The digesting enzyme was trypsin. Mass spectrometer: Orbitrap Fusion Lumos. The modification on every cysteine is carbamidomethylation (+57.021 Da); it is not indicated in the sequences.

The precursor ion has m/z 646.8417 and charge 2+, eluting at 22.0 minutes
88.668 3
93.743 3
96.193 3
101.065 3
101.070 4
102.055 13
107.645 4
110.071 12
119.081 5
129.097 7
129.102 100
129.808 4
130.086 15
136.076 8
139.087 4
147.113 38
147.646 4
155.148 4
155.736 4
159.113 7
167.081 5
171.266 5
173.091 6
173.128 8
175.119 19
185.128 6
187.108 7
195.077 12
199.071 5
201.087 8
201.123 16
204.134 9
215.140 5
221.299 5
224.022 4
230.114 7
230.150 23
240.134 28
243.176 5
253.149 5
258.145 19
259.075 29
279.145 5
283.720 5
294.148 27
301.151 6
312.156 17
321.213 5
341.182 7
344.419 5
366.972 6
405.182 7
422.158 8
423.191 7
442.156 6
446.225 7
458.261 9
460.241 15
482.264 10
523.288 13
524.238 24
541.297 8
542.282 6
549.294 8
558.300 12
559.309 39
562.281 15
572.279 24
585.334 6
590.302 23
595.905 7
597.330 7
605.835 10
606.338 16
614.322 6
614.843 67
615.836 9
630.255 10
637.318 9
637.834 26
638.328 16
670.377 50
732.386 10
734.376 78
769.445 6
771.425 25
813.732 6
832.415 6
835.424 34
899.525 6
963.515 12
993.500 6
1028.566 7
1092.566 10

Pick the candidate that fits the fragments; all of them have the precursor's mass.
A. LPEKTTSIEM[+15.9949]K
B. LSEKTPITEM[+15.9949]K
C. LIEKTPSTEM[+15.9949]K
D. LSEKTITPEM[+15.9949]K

Final answer: B, LSEKTPITEM[+15.9949]K. Matches among the b and y ions: 6 for A, 15 for B, 7 for C and 12 for D.

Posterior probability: 99%
Labelled peaks:
m/z 102.055: immonium E
m/z 129.102: y1-18
m/z 130.086: y1-17
m/z 147.113: y1
m/z 173.128: a2
m/z 201.123: b2
m/z 230.150: y2-64
m/z 294.148: y2
m/z 312.156: b3-18
m/z 405.182: y3-18
m/z 423.191: y3
m/z 446.225: int. SEKT
m/z 458.261: b4
m/z 460.241: y4-64
m/z 482.264: y8^2
m/z 524.238: y4
m/z 541.297: b5-18
m/z 542.282: b5-17
m/z 558.300: y10-64^2
m/z 559.309: b5
m/z 590.302: y10^2
m/z 614.843: parent-64^2
m/z 637.318: y5
m/z 637.834: parent-18^2
m/z 638.328: parent-17^2
m/z 670.377: y6-64
m/z 734.376: y6
m/z 769.445: b7
m/z 771.425: y7-64
m/z 835.424: y7
m/z 899.525: y8-64
m/z 963.515: y8
m/z 1028.566: y9-64
m/z 1092.566: y9